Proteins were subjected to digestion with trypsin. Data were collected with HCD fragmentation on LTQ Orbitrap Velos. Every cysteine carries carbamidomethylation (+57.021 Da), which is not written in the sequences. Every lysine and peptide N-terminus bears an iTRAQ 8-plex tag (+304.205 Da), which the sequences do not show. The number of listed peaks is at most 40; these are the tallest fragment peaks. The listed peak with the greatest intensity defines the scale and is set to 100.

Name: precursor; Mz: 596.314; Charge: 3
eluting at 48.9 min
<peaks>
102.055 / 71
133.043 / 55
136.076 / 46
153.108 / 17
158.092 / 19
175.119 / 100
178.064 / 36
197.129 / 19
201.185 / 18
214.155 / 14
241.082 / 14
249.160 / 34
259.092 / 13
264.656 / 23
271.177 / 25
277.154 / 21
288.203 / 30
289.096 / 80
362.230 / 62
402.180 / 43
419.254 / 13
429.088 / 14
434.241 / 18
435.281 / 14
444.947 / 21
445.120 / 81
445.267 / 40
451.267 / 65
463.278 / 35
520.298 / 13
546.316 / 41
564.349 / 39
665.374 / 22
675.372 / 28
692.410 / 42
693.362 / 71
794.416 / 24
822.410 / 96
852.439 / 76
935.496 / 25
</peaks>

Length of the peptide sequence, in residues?
Peptide length = 12 residues.

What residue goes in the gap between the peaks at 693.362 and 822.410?
A residue mass of 129.043, that of glutamate (E), matches the observed gap of 129.048.

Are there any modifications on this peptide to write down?
No, none to report.

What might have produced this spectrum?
{"GTTEEICQIYLR": "99%"}

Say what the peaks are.
- imm(E), 102.055
- imm(C(cam)), 133.043
- imm(Y), 136.076
- y1-17, 158.092
- y1, 175.119
- EE-18 internal, 241.082
- IY-28 internal, 249.160
- EE internal, 259.092
- y2-17, 271.177
- IY internal, 277.154
- y2, 288.203
- CQ internal, 289.096
- b1, 362.230
- ICQ internal, 402.180
- y3-17, 434.241
- a2, 435.281
- b2-18, 445.267
- y3, 451.267
- b2, 463.278
- b3-18, 546.316
- a4, 665.374
- b4-18, 675.372
- y5, 692.410
- b4, 693.362
- a5, 794.416
- b5, 822.410
- y6, 852.439
- b6, 935.496

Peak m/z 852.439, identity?
The ion y6 gives the peak at m/z 852.439; it corresponds to the last 6 residues (CQIYLR), charge 1+.

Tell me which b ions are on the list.
b1, b2, b4, b5 and b6.

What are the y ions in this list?
y1, y2, y3, y5 and y6.

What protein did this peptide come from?
Eukaryotic translation initiation factor 3 subunit C (Eif3c, B5DFC8, Rattus norvegicus), residues 492 to 503 (not unique: other genes encoding it, 1).